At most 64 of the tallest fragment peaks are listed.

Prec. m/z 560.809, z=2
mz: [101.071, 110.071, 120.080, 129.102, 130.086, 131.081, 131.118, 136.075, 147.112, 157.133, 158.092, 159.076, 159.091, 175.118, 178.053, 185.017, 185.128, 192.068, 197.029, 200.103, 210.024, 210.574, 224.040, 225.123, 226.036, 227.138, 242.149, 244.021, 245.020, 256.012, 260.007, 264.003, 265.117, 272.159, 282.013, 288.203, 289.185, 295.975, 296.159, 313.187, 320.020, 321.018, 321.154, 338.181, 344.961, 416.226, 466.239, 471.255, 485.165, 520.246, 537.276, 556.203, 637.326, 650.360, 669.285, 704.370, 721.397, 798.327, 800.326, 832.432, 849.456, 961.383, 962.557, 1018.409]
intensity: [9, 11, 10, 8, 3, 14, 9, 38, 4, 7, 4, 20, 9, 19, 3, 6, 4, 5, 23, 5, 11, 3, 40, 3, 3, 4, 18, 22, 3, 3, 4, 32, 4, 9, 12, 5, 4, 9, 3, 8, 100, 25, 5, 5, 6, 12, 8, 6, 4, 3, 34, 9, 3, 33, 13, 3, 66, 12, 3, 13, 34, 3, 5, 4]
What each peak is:
  721.397 y6
  136.075 Y immonium
  537.276 y4
  849.456 y7
  650.360 y5
  159.076 b2
  175.118 y1
  131.081 a2
  832.432 y7-NH3
  272.159 b3
  101.071 Q immonium
  313.187 internal ALQ
  466.239 y3
  471.255 b5
  321.154 y2-NH3
  338.181 y2
  158.092 y1-NH3
  704.370 y6-NH3
  520.246 y4-NH3
Possible identities: {"SALQAIAQYR": 0.99}
PTMs: none; Monoisotopic mass: 1119.6037 Da; Bond coverage: 8 of 9; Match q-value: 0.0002; Neutral mass: 1119.603 Da; Order taken from the database: S1-A2

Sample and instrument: Proteins were proteolysed with trypsin. Instrument used: Q Exactive HF.